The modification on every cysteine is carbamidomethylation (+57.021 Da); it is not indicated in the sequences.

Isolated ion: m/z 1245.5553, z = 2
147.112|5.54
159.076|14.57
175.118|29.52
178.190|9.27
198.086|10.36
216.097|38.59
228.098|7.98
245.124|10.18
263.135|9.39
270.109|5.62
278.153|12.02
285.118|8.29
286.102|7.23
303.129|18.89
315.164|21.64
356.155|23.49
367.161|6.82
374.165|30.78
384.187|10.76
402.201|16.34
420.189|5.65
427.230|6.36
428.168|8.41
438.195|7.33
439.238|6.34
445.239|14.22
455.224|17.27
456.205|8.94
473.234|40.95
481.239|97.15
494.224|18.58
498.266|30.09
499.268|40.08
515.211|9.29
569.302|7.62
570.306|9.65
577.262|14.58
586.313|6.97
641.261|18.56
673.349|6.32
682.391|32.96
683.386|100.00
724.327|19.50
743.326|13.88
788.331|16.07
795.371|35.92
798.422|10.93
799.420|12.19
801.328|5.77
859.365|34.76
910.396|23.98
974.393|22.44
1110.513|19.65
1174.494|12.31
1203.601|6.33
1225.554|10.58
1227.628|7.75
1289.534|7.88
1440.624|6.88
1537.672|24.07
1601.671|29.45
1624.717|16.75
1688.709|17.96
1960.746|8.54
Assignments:
mz,ion
147.112,y(1)
278.153,y(2)
494.224,y(4)
641.261,y(5)
788.331,y(6)
859.365,y(7)
974.393,y(8)
1289.534,y(11)
1601.671,y(14)
1688.709,y(15)
159.076,b(2)
374.165,b(4)
473.234,b(5)
586.313,b(6)
673.349,b(7)
577.262,y(5)-CH4SO
724.327,y(6)-CH4SO
795.371,y(7)-CH4SO
910.396,y(8)-CH4SO
1110.513,y(10)-CH4SO
1440.624,y(13)-CH4SO
1537.672,y(14)-CH4SO
1624.717,y(15)-CH4SO
228.098,b(3)-H2O
356.155,b(4)-H2O
455.224,b(5)-H2O
456.205,b(5)-NH3
445.239,a(5)
285.118,internal-SSQ-H2O
303.129,internal-SSQ
315.164,internal-SQV
515.211,internal-PSQDS
Peptide: ASSQVLSESPSQDSLDAFM[Oxidation]SEMK 99%
PTMs: oxidation on M19 | Elemental formula: C102H164N26O42S2 | Calculated mass: 2489.0938 Da | Precursor error: +0.9 ppm | Neutral mass: 2489.096 Da

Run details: Cell line proteomes, deep-scale with peptide fractionation; LC-MS/MS on an Orbitrap Fusion Lumos; reanalysed with MaxQuant. Digestion of the proteins employed trypsin. Source instrument: Orbitrap Fusion Lumos.